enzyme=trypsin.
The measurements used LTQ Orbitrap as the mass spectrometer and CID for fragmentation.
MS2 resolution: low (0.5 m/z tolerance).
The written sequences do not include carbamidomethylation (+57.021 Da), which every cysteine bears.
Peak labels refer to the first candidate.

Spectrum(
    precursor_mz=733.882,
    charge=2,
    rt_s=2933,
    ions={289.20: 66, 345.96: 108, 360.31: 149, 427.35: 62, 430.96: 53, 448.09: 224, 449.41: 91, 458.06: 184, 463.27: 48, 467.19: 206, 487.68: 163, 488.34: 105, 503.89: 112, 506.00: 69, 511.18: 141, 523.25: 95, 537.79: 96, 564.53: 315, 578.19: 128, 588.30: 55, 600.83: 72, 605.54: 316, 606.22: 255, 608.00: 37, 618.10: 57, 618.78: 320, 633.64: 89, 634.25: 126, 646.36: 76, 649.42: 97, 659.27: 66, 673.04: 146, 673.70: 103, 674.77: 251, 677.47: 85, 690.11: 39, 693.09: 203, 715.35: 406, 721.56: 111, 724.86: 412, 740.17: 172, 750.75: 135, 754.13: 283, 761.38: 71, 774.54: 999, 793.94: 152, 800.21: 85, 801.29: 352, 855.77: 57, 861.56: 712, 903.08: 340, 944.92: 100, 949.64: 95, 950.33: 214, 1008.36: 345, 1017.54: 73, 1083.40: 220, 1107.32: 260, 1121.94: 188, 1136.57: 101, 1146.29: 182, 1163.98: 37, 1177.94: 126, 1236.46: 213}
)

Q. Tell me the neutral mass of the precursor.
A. 1465.749 Da, found by subtracting 1.00728 from the m/z and multiplying the difference by 2.

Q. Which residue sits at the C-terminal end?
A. R, that is, arginine.

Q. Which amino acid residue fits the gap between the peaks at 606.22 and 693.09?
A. Observed 86.87, residue mass 87.03, matched to serine (S).

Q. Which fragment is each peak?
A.
774.54 y7
861.56 y8
724.86 precursor-H2O++
1008.36 y9
618.78 y11++
564.53 y5
1107.32 b10
606.22 b5
1236.46 y11
693.09 b6
360.31 y3
578.19 a5
345.96 b3
677.47 y6
588.30 b5-H2O

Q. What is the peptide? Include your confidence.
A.
  MVDLFSPIGFGQR, probability 99%

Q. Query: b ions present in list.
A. b3, b5, b6 and b10.